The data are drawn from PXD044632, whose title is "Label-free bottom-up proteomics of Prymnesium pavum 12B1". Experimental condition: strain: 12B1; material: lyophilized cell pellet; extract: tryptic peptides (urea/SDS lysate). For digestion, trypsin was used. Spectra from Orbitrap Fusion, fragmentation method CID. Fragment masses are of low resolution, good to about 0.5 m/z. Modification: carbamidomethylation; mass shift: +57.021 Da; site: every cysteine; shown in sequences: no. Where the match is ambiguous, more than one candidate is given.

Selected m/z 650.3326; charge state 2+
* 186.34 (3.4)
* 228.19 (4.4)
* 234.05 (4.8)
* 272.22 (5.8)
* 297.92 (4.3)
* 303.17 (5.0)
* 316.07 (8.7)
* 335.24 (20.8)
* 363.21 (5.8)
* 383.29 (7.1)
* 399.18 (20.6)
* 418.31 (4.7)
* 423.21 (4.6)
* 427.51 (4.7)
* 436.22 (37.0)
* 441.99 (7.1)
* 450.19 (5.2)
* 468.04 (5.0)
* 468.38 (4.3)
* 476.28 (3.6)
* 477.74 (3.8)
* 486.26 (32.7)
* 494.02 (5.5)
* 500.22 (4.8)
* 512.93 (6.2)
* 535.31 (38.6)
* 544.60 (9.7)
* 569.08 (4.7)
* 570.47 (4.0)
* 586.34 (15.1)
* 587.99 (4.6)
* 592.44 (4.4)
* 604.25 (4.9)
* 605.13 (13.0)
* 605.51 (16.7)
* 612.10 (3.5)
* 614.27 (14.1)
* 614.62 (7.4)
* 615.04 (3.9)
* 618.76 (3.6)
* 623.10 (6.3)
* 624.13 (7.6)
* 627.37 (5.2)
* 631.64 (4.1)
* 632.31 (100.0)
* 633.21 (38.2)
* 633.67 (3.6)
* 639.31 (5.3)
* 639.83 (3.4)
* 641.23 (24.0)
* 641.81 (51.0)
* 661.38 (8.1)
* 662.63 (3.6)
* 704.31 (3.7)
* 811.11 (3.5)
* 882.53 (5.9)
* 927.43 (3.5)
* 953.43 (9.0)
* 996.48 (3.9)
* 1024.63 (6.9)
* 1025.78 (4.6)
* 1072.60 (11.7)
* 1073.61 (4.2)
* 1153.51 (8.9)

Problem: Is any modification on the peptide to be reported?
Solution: No.

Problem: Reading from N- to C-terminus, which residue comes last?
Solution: Lysine, K.

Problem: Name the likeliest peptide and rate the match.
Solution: {"ARPAQDTAAAAEK": 0.99}

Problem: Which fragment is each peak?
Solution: 418.31 (y4), 661.38 (y7), 1072.60 (y11), 228.19 (b2), 639.31 (b6), 882.53 (b9), 953.43 (b10), 1024.63 (b11), 1153.51 (b12), 641.81 (parent-H2O++), 1025.78 (b11 isotope), 1073.61 (y11 isotope)